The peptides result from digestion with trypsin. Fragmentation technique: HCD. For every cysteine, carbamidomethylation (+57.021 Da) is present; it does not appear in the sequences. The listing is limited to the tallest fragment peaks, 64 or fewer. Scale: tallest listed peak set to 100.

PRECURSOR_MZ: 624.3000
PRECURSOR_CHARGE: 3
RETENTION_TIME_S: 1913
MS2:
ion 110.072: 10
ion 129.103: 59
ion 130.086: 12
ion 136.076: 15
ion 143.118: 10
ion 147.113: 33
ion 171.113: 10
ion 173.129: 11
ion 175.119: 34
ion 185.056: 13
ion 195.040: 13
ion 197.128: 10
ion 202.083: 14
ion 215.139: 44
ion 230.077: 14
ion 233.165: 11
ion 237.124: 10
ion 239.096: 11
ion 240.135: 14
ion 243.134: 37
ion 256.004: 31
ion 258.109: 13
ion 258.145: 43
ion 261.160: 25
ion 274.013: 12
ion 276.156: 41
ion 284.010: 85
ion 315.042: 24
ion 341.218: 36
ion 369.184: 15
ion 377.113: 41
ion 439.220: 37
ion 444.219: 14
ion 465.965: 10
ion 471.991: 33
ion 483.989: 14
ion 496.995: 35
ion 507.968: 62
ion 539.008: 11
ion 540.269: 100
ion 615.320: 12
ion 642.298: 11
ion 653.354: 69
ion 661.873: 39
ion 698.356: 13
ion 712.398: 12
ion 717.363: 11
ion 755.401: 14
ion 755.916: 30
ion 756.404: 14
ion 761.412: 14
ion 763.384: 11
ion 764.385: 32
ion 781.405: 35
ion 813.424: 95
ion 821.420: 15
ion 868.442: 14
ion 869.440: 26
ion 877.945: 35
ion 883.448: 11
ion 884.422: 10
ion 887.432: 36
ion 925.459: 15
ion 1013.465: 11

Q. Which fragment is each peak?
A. {"147.113": "y1", "276.156": "y2", "439.220": "y3", "540.269": "y4", "653.354": "y5", "781.405": "y6", "868.442": "y7", "925.459": "y8", "698.356": "y12(2+)", "821.420": "y14(2+)", "230.077": "b2", "377.113": "b3", "717.363": "b6", "129.103": "y1-H2O", "130.086": "y1-NH3", "258.145": "y2-H2O", "764.385": "y6-NH3", "869.440": "y15-H2O(2+)", "202.083": "a2", "136.076": "immonium Y"}

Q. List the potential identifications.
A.
  DNM(ox)VKLNDGSQITYEK 0.99

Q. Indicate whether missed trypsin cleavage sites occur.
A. The enzyme failed to cut after K5, giving a count of 1.

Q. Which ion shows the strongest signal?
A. m/z 540.269 represents y4, namely the last 4 residues (TYEK), charge 1+.